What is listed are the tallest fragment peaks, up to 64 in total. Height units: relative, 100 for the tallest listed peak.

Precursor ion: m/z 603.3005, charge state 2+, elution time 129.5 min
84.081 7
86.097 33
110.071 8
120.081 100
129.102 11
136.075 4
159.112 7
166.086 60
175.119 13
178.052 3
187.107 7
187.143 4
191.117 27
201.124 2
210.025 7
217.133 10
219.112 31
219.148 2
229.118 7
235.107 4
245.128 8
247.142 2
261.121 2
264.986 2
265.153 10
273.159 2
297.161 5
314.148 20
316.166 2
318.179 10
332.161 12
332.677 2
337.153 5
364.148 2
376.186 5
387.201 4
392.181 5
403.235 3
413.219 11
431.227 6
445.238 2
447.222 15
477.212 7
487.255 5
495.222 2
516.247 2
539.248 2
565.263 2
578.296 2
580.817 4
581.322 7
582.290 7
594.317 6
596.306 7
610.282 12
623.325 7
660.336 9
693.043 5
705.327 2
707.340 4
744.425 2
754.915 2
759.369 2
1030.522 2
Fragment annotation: {"imm(F)": 120.081, "imm(Y)": 136.075, "internal SV-CO": 159.112, "y(1)": 166.086, "internal SV": 187.107, "a(2)": 191.117, "internal VE-CO": 201.124, "internal PF-CO": 217.133, "b(2)": 219.112, "internal VE": 229.118, "internal FS": 235.107, "internal PF": 245.128, "y(2)-H2O": 247.142, "internal YP": 261.121, "y(2)": 265.153, "internal PFS-H2O": 314.148, "b(3)": 318.179, "internal PFS": 332.161, "internal FVE": 376.186, "internal VEY": 392.181, "internal PFSV": 431.227, "b(4)": 447.222, "internal YPFS": 495.222, "internal FVEY": 539.248, "y(5)-H2O": 578.296, "a(5)": 582.290, "y(5)": 596.306, "b(5)": 610.282, "b(6)": 707.340, "y(6)": 759.369}
Likeliest peptide: AFVEYPFSVF (prob. 99%)
Calculated mass: 1204.5805 Da; Precursor mass error: +5.0 ppm; Matched intensity: 67%; Protein: Probable outer membrane protein (PA2760, Q9I083); Residues: 416-425; Species: Pseudomonas aeruginosa; Measured neutral mass: 1204.586 Da; Order taken from the database: A1-F2, F7-S8

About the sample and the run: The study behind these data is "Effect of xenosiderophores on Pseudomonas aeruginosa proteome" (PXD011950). The sample comes from Pseudomonas aeruginosa PAO1. The study asks how Pseudomonas aeruginosa changes its proteome when it senses siderophores made by other microbes (xenosiderophores). PAO1 was grown under iron starvation with or without different xenosiderophores, and cell lysates were analysed by shotgun proteomics in biological triplicates. Protein digestion was performed with trypsin. The spectra were recorded on Q Exactive.